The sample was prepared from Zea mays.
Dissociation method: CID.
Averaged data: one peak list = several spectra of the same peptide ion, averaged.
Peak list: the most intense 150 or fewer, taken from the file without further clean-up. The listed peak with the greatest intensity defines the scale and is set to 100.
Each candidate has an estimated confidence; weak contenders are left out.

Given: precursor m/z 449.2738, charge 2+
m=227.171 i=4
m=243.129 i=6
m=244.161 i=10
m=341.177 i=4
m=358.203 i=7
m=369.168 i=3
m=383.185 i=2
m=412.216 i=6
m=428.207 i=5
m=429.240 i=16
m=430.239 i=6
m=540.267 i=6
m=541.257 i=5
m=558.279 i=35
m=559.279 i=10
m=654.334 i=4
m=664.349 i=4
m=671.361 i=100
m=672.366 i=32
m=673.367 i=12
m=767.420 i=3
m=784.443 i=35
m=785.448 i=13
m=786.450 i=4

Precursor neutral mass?
From (m/z − 1.00728) × 2 we get 896.533 Da.

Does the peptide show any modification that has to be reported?
Nope.

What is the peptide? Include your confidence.
LLLEANPK
Est. probability: 99%

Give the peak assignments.
y6 = 671.36 | y7 = 784.44 | y5 = 558.28 | y6 13C = 672.37 | y4 = 429.24 | y7 13C = 785.45 | y6 13C2 = 673.37 | y2 = 244.16 | y5 13C = 559.28 | y3 = 358.20 | int. LE = 243.13 | y4 13C = 430.24 | y4-NH3 = 412.22 | y5-H2O = 540.27 | int. LEAN = 428.21 | y5-NH3 = 541.26 | y3-NH3 = 341.18 | y7 13C2 = 786.45 | b2 = 227.17 | y6-NH3 = 654.33 | y7-NH3 = 767.42

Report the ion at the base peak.
That peak, m/z 671.361, is y6: the last 6 residues (LEANPK), charge 1+.

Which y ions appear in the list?
y2, y3, y4, y5, y6 and y7.